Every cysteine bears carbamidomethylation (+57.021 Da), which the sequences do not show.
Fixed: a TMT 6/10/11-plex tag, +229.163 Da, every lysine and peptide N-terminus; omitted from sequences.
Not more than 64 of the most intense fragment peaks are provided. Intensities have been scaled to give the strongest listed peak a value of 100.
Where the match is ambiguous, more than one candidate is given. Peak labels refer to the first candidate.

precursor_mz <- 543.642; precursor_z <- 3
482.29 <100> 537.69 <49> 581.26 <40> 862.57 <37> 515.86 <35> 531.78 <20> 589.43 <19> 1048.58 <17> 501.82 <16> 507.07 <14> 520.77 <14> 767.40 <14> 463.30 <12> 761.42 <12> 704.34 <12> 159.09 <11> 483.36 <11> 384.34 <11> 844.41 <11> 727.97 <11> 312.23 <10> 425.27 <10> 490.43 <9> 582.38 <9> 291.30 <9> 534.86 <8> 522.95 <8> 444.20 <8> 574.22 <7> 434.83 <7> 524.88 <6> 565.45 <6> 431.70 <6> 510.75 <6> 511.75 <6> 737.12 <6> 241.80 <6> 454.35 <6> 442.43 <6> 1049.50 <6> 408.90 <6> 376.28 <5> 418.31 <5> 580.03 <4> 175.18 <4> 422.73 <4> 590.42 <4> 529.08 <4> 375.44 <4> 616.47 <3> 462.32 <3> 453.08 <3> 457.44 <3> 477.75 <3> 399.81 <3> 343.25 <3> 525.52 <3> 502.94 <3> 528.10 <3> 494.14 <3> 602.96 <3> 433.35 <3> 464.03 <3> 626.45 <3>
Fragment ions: 159.09 imm(W), 175.18 y1+, 291.30 y5++, 312.23 y2+, 343.25 b1+, 384.34 y6++, 422.73 b6-H2O++, 425.27 y3+, 434.83 y7++, 462.32 a2+, 463.30 y8++, 482.29 y4+, 483.36 y4+ 13C, 490.43 b2+, 515.86 b7-H2O++, 520.77 y9++, 524.88 b7++, 537.69 parent-H2O+++, 581.26 y5+, 582.38 y5+ 13C, 589.43 b3+, 590.42 b3+ 13C, 602.96 b9++, 704.34 b4+, 727.97 b11++, 761.42 b5+, 767.40 y6+, 844.41 b6-H2O+, 862.57 b6+, 1048.58 b7+, 1049.50 b7+ 13C
Candidate: IFVN(deam)GTWVGIHR
Match probability: 99%
Modifications: deamidation on N4
Chemical formula: C74[13C]4H118N19[15N]O18
Bonds covered: 11 of 11
Source protein: DNA-directed RNA polymerase subunit beta (PAPYR_7509, A0ABQ8UHD9)
Organism: Paratrimastix pyriformis
Observed mass: 1627.904 Da
Residues whose order the peaks leave open: none

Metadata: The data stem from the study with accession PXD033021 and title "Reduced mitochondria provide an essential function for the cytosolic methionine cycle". Organism of origin: Paratrimastix pyriformis. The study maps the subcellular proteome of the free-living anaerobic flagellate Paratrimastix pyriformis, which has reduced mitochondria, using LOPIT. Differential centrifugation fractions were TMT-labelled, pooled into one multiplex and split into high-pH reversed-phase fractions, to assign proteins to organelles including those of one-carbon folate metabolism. Conditions of this sample: material: cells; tmt channels: differential centrifugation subcellular fractions (LOPIT). Proteolysis was carried out with trypsin. Which instrument and fragmentation? Orbitrap Fusion and CID. Fragment tolerance: 0.5 m/z.